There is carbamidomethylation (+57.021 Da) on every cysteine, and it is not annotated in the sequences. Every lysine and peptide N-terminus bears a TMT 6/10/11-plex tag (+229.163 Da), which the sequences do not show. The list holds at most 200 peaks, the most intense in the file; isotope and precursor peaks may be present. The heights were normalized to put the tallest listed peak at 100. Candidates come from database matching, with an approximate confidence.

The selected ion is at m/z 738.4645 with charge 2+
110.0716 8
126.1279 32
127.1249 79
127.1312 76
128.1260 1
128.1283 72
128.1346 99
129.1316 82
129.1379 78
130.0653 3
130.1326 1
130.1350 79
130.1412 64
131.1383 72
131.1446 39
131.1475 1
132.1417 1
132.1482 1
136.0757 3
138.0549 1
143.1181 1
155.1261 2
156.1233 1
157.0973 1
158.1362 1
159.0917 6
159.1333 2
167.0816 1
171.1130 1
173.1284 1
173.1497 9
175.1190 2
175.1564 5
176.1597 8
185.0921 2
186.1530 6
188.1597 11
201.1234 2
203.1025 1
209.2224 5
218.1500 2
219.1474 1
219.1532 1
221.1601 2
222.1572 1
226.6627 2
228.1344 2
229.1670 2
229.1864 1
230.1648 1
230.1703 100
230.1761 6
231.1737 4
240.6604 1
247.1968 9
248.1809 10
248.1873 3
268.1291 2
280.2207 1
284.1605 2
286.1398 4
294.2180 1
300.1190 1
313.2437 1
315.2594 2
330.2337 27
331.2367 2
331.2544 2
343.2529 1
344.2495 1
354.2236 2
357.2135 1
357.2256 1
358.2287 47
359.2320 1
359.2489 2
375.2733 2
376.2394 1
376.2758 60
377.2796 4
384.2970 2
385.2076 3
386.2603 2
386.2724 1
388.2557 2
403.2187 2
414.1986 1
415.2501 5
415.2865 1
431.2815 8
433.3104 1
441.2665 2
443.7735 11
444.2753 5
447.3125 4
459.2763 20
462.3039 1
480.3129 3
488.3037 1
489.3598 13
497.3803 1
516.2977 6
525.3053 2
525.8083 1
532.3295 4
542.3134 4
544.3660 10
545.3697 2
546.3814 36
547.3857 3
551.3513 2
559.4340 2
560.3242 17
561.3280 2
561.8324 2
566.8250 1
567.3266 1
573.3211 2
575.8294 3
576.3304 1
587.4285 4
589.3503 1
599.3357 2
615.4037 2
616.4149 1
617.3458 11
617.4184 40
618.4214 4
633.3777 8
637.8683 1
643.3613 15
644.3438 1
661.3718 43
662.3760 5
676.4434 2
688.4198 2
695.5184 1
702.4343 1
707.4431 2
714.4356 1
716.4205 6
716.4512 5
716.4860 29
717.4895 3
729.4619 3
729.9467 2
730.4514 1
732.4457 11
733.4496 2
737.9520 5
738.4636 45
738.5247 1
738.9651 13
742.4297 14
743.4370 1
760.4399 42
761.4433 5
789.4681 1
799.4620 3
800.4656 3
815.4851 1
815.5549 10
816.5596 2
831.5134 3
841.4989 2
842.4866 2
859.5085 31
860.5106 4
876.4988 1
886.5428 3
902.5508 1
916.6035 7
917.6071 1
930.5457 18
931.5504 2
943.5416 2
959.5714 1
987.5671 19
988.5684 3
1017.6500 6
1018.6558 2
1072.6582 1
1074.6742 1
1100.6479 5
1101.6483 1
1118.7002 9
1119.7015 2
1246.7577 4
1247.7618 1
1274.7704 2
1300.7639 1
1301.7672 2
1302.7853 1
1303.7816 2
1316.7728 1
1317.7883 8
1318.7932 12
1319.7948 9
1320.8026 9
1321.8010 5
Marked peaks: y1 = 376.28, y2 = 489.36, y3 = 546.38, y4 = 617.42, y5 = 716.49, y6 = 815.55, y7 = 916.60, y8 = 1017.65, y9 = 1118.70, b1 = 358.23, b2 = 459.28, b3 = 560.32, b4 = 661.37, b5 = 760.44, b6 = 859.51, b7 = 930.55, b8 = 987.57, b9 = 1100.65, y1-NH3 = 359.25, b2-H2O = 441.27, b3-H2O = 542.31, b4-H2O = 643.36, b4-NH3 = 644.34, b5-H2O = 742.43, b6-H2O = 841.50, b6-NH3 = 842.49, a1 = 330.23, a2 = 431.28, a3 = 532.33, a4 = 633.38, a5 = 732.45, a6 = 831.51, a7 = 902.55, a8 = 959.57, a9 = 1072.66, prec-H2O²⁺ = 729.46, prec-NH3²⁺ = 729.95, prec²⁺ = 738.46, internal VA-CO = 143.12, internal VA = 171.11, internal TV-CO = 173.13, internal TT-H2O = 185.09, internal TV = 201.12, internal TT = 203.10, internal VAG = 228.13, internal TTTV = 403.22, whole tag = 230.17, tag reporter = 126.13, tag reporter = 127.12, tag reporter = 127.13, tag reporter = 128.13, tag reporter = 128.13, tag reporter = 128.13, tag reporter = 129.13, tag reporter = 129.14, tag reporter = 130.13, tag reporter = 130.14, tag reporter = 130.14, tag reporter = 131.14, tag reporter = 131.14, tag reporter = 131.15, tag reporter iso1 = 132.14, tag reporter iso1 = 132.15, whole tag iso1 = 231.17, a1 iso1 = 331.24, b1 iso1 = 359.23, y1 iso1 = 377.28, y3 iso1 = 547.39, b3 iso1 = 561.33, y4 iso1 = 618.42, b4 iso1 = 662.38, y5 iso1 = 717.49, prec-NH3²⁺ iso1 = 730.45, a5 iso1 = 733.45, prec²⁺ iso1 = 738.97, b5-H2O iso1 = 743.44, b5 iso1 = 761.44, y6 iso1 = 816.56, b6 iso1 = 860.51, y7 iso1 = 917.61, b7 iso1 = 931.55, b8 iso1 = 988.57, y8 iso1 = 1018.66, b9 iso1 = 1101.65, y9 iso1 = 1119.70
Best candidate: QTTTVVAGIK
P(correct): 99%
Chemical formula: C60[13C]8H120N14[15N]2O19
Monoisotopic mass: 1474.9125 Da
Error: +1.3 ppm
Intensity explained: 82%
Bonds covered: 9 of 9
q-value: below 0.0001
Order not shown by the fragments: none

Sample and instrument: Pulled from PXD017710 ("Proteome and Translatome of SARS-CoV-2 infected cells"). The sample analysed here came from Homo sapiens. Sample details: run type: fraction series; material: cells; fraction: 6. Proteins were digested with trypsin. Setup: Q Exactive HF, HCD.